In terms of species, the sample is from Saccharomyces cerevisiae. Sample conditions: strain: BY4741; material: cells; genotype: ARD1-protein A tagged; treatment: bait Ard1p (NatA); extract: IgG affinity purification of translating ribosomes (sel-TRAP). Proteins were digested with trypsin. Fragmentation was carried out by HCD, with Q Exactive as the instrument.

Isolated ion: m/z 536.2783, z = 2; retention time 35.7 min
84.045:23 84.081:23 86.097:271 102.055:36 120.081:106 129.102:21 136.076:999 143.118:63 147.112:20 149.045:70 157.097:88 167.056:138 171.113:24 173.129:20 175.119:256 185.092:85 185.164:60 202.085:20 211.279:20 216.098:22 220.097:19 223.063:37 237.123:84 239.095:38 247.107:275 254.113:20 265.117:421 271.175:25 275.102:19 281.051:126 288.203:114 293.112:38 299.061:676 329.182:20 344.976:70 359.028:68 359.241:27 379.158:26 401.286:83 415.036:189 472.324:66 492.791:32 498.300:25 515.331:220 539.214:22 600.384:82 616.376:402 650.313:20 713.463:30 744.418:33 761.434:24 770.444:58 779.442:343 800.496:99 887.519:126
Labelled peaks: 84.045 -> Imm-E-H2O | 86.097 -> Imm-L/I | 102.055 -> a1 | 136.076 -> Imm-Y | 175.119 -> y1 | 216.098 -> int TN | 265.117 -> a2 | 271.175 -> y2-NH3 | 275.102 -> b2-H2O | 288.203 -> y2 | 293.112 -> b2 | 329.182 -> int TNI | 379.158 -> int YTN | 401.286 -> y3 | 498.300 -> y4-NH3 | 515.331 -> y4 | 539.214 -> b4-H2O | 616.376 -> y5 | 761.434 -> y6-H2O | 779.442 -> y6
Likeliest peptide: EYYTNIIR (confidence 99%)
PTMs: none; Chemical formula: C49H74N12O15; Calculated mass: 1070.5397 Da; Precursor mass error: +2.2 ppm; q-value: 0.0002; Protein: E3 ubiquitin-protein ligase BRE1 (BRE1, Q07457); Organism: Saccharomyces cerevisiae; Measured neutral mass: 1070.542 Da